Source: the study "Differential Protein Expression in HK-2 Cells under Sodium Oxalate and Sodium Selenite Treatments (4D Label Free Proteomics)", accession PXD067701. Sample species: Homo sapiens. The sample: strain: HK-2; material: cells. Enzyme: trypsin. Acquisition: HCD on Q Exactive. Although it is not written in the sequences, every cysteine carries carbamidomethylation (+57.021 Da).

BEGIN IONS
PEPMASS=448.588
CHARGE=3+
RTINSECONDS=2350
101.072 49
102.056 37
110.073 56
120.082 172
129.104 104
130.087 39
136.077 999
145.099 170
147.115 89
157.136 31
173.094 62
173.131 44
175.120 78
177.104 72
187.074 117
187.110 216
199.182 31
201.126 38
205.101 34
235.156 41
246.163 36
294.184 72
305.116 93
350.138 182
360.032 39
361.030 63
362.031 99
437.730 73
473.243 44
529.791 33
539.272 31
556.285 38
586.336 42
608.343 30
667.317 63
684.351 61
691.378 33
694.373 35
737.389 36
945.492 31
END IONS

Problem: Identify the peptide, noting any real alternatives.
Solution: TALLAHEIGFGSK
Est. probability: 99%

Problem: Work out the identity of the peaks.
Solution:
102.056: immonium E
110.073: immonium H
120.082: immonium F
129.104: y1-H2O
130.087: y1-NH3
145.099: a2
147.115: y1
173.094: b2
437.730: y8^2
473.243: y9^2
529.791: y10^2
586.336: y11^2
608.343: y6
737.389: y7
945.492: y9

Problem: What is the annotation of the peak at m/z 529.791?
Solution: At m/z 529.791: y10^2, corresponding to the last 10 residues (LAHEIGFGSK), charge 2+.